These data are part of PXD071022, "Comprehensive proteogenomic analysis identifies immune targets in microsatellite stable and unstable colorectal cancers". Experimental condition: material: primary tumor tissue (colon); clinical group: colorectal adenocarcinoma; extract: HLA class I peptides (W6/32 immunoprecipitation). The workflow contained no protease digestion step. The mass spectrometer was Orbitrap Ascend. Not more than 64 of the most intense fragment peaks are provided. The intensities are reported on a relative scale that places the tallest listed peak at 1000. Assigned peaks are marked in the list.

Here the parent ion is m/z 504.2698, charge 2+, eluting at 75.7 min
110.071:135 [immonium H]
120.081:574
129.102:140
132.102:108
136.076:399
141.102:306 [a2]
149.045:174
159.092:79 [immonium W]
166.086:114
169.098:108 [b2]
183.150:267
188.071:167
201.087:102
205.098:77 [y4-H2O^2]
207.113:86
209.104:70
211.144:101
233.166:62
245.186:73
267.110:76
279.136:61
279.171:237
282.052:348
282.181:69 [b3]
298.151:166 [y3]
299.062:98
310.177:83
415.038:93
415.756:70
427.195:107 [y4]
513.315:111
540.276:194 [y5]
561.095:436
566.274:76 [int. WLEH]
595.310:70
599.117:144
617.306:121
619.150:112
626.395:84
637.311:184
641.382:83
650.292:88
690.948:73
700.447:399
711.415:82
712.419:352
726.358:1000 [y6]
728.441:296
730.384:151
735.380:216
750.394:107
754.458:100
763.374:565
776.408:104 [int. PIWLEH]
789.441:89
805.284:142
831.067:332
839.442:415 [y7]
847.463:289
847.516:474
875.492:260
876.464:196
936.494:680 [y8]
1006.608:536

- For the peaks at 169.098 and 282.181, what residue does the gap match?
  A gap of 113.083 fits leucine or isoleucine (L/I), residue mass 113.084.

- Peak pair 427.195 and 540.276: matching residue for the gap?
  The two peaks differ by 113.081; this matches leucine or isoleucine (L/I), residue mass 113.084.

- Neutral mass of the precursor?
  Take the m/z, subtract 1.00728, multiply what remains by 2, and you get 1006.525 Da.

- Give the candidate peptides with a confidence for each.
  APIWLEHAA, probability 99%

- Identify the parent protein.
  E3 ubiquitin-protein ligase MARCHF6 (MARCHF6, O60337), residues 172 to 180.

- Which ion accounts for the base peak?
  Identity of m/z 726.358: y6 - the last 6 residues (WLEHAA), charge 1+.